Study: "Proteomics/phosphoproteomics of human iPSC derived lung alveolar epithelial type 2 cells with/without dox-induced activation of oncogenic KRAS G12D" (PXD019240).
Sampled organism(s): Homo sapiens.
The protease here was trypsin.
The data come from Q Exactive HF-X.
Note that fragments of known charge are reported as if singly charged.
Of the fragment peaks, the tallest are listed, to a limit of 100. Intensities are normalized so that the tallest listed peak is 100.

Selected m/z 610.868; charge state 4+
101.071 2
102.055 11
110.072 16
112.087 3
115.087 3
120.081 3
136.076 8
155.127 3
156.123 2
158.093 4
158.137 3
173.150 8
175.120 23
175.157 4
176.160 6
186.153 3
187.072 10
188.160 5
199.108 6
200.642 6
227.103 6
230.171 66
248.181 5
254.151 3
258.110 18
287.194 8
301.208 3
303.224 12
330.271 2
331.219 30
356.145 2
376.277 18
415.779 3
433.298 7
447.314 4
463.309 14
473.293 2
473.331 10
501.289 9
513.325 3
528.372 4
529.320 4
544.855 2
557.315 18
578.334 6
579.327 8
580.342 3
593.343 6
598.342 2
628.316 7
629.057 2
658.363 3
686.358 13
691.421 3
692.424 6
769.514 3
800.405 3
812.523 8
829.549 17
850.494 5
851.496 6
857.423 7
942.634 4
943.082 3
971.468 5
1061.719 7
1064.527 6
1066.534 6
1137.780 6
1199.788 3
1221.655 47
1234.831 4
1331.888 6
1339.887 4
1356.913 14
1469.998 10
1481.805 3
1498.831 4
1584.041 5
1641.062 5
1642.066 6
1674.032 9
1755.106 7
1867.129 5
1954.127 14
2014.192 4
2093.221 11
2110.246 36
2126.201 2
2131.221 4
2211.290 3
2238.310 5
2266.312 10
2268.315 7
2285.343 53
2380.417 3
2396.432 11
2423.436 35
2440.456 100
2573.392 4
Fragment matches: 175.120 y1 +R; 829.549 y5; 942.634 y6 +I; 1356.913 y8 +GK[+229.1629]; 1469.998 y9 +L; 1584.041 y10 +N; 1641.062 y11 +G; 1755.106 y12 +N; 2110.246 y15 +PEE; 331.219 b1 +[+229.1629]-T; 557.315 b3 +PE; 686.358 b4 +E; 800.405 b5 +N; 857.423 b6 +G; 971.468 b7 +N; 1498.831 b10 +LGK[+229.1629]; 158.093 y1-NH3; 812.523 y5-NH3; 463.309 y6-NH3++; 1339.887 y8-NH3; 1867.129 y13-NH3; 2093.221 y15-NH3; 1066.534 b8-H2O; 1481.805 b10-NH3; 303.224 a1; 529.320 a3; 658.363 a4; 2440.456 precursor; 356.145 int(PEE); 528.372 int(LGK[+229.1629]); 102.055 immonium E; 112.087 immonium R-NH3; 230.171 whole tag; 1642.066 y11 13C
Rank 1: [+229.1629]-TPEENGNLGK[+229.1629]IPVK[+229.1629]TR (99%)
Modified residues: a TMT 6/10/11-plex tag on the N-terminus, a TMT 6/10/11-plex tag on K10 and a TMT 6/10/11-plex tag on K14; Formula: C99[13C]12H189N26[15N]3O31; Share of listed intensity explained: 49%; Source protein: Zinc finger MYM-type protein 3 (ZMYM3, Q14202); Position in protein: 795-810; Taxon: Homo sapiens